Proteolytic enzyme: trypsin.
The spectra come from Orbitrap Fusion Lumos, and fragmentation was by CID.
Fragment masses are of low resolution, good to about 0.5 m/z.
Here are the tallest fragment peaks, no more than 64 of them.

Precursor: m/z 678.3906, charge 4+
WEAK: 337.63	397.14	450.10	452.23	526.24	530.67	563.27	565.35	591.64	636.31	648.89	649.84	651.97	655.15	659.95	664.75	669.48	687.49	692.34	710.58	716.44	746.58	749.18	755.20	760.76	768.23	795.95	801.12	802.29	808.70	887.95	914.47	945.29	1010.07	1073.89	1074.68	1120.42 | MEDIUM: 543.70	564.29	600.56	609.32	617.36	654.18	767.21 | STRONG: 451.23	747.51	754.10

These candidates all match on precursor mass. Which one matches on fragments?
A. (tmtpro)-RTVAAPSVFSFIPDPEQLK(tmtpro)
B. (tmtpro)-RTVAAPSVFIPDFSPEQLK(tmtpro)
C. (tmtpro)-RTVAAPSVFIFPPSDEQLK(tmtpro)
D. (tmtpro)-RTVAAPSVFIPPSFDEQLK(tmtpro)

C, that is, (tmtpro)-RTVAAPSVFIFPPSDEQLK(tmtpro).

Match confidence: confident
Interpreted peaks: 451.23 [y1], 564.29 [y2], 692.34 [y3], 609.32 [y8++], 543.70 [b8++], 617.36 [b9++], 747.51 [b11++], 795.95 [b12++], 887.95 [b14++], 1010.07 [b16++], 1073.89 [b17++], 452.23 [y1 isotope], 565.35 [y2 isotope]